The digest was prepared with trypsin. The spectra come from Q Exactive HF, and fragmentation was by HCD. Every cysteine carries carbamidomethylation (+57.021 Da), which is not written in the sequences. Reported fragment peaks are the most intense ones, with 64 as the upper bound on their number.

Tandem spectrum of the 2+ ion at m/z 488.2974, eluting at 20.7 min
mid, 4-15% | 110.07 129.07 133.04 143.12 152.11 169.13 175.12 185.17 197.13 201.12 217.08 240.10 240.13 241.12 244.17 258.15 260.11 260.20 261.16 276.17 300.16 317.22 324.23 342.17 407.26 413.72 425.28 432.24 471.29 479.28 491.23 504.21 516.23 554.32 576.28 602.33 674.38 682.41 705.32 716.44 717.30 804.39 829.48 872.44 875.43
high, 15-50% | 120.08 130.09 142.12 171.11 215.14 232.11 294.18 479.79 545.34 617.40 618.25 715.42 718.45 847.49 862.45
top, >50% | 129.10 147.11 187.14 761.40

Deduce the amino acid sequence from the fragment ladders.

The precursor m/z of 488.2974 at charge 2+ translates to a neutral mass of 974.580 Da.

y series, C-terminal residue first, counted from water plus a proton (19.018):
y1 147.11: +128.09 = K
y2 294.18: +147.07 = F
y3 407.26: +113.08 = L/I
y5 617.40: +210.14 = a gap that may be L/I + P (this step gives no order)
y6 718.45: +101.05 = T
y7 847.49: +129.04 = E
Mass difference, last y ion to MH+: 128.10 = K

b series from the N-terminal end, starting value H+ (1.007):
b2 258.15: +257.14 = a gap that may be E + K, or R + T (this step gives no order)
b 682.41: +424.26 = a gap (residues unknown)
b 829.48: +147.07 = F
Last b -> MH+ - H2O (whole peptide): 128.10 = K

The steps fix KET[gap 210.14]LFK, where a mass stands for residues that they leave open. Leu and Ile weigh the same, so both are written L.

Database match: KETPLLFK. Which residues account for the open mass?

The gap of 210.14 is PL, calculated 210.137.
Calculated mass 974.580 Da; observed 974.580 Da.

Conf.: firm
Peaks accounted for: 120.08: immonium F | 129.10: y1-H2O | 130.09: y1-NH3 | 147.11: y1 | 240.13: b2-H2O | 241.12: b2-NH3 | 258.15: b2 | 276.17: y2-H2O | 294.18: y2 | 324.23: int PLL | 342.17: b3-NH3 | 407.26: y3 | 425.28: int TPLL | 479.79: parent-NH3++ | 617.40: y5 | 682.41: b6 | 718.45: y6 | 829.48: b7 | 847.49: y7